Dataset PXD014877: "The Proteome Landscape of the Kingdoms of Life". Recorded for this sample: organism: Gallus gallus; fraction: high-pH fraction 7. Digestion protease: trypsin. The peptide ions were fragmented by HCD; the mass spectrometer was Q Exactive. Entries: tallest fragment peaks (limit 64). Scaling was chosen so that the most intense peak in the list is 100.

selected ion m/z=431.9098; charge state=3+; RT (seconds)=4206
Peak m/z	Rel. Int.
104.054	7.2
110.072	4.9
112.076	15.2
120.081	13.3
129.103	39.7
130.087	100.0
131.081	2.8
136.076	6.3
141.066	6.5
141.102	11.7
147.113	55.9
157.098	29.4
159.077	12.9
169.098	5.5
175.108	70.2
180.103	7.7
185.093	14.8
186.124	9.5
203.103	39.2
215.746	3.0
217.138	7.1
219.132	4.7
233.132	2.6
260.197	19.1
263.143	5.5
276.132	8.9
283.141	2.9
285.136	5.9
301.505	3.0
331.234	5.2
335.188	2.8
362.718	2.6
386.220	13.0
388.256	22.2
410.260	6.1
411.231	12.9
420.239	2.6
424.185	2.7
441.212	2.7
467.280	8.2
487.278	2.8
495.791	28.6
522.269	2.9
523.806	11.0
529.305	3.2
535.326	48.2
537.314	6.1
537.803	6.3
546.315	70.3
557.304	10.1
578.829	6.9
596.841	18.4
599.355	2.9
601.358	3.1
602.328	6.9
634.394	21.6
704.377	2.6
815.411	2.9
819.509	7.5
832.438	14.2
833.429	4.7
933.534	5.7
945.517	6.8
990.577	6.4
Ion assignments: 120.081 is imm F | 129.103 is y1-H2O | 130.087 is y1-NH3 | 131.081 is int TG-CO | 141.066 is int TG-H2O | 147.113 is y1 | 159.077 is int TG | 175.108 is a2 | 185.093 is b2-H2O | 203.103 is b2 | 260.197 is y2 | 331.234 is y3 | 388.256 is y4 | 410.260 is y7++ | 467.280 is y8++ | 487.278 is y9-NH3++ | 495.791 is y9++ | 535.326 is y5 | 537.314 is y10-H2O++ | 537.803 is y10-NH3++ | 546.315 is y10++ | 596.841 is y11++ | 634.394 is y6 | 819.509 is y7 | 990.577 is y9
Plausible peptides: {"TTTGNK[Carbamidomethyl]VFGALK": "strong"}
Molecular formula: C57H96N16O18
Theoretical neutral mass: 1292.7089 Da
Error: -1.0 ppm
Explained intensity: 71%
Backbone bonds with an ion: 11 of 11
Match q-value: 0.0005
Precursor neutral mass: 1292.708 Da
Order not shown by the fragments: none